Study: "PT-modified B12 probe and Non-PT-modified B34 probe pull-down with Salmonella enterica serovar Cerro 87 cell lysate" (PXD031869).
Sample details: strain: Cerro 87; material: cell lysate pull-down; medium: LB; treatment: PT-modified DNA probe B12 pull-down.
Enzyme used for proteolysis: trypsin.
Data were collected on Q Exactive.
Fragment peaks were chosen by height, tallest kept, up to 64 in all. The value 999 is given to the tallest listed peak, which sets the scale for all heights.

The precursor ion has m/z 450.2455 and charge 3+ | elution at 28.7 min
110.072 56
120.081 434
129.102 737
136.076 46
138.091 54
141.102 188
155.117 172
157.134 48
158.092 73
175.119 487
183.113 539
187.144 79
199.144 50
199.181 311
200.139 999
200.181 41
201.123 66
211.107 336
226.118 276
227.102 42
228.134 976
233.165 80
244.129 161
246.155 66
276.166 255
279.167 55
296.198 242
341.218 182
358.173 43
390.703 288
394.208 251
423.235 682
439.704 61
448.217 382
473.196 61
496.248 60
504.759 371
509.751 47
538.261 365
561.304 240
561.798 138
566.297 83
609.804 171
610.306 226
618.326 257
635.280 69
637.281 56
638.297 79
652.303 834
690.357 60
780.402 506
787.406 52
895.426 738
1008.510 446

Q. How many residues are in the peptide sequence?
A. Residue count: 11.

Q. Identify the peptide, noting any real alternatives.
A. INLLDKNDFTR
How sure: secure
Alternative assignments: none found

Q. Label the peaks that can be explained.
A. 120.08 immonium F; 158.09 y1-NH3+; 175.12 y1+; 200.14 a2+; 211.11 b2-NH3+; 228.13 b2+; 244.13 int(DK); 276.17 y2+; 341.22 b3+; 358.17 int(DKN); 390.70 y6++; 423.24 y3+; 439.70 y7-NH3++; 448.22 y7++; 473.20 int(DKND); 496.25 y8-NH3++; 504.76 y8++; 538.26 y4+; 561.30 y9++; 609.80 y10-NH3++; 610.31 y10-NH3++ iso1; 618.33 y10++; 635.28 y5-NH3+; 652.30 y5+; 780.40 y6+; 895.43 y7+; 1008.51 y8+

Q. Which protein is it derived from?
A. Outer membrane porin C (ompC, P0A263, Salmonella typhimurium), residues 350 to 360; the same sequence is also encoded elsewhere (other genes: 4).

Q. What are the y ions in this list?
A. y1, y2, y3, y4, y5, y6, y7, y8, y9 and y10.

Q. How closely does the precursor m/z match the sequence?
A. With a calculated m/z of 450.2455, the error comes to 0.0 ppm.

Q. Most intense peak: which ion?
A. That's a2+ at m/z 200.139, in other words the first 2 residues (IN), charge 1+, minus CO.